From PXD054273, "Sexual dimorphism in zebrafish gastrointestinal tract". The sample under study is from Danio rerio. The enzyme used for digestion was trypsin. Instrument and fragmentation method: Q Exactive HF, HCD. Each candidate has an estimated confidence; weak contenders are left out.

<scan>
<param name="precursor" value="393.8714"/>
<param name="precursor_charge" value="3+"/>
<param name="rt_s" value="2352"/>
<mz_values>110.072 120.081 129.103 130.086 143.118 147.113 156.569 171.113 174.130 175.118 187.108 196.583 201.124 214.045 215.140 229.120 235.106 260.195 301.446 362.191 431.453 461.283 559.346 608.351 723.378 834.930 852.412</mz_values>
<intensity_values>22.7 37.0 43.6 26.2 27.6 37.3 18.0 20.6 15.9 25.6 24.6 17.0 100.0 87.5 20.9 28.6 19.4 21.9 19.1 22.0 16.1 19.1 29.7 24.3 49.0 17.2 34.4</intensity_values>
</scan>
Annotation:
mz,ion
147.113,y1
461.283,y4
608.351,y5
723.378,y6
362.191,y6^2
852.412,y7
129.103,y1-H2O
130.086,y1-NH3
187.108,a2
120.081,imm(F)
Top hit: VDLEDFTGRK
Posterior probability: 99%
PTMs: none; Chemical formula: C51H82N14O18; Calculated monoisotopic mass: 1178.5932 Da; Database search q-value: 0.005; Order not fixed by the main ion series: V1-L3, T7-R9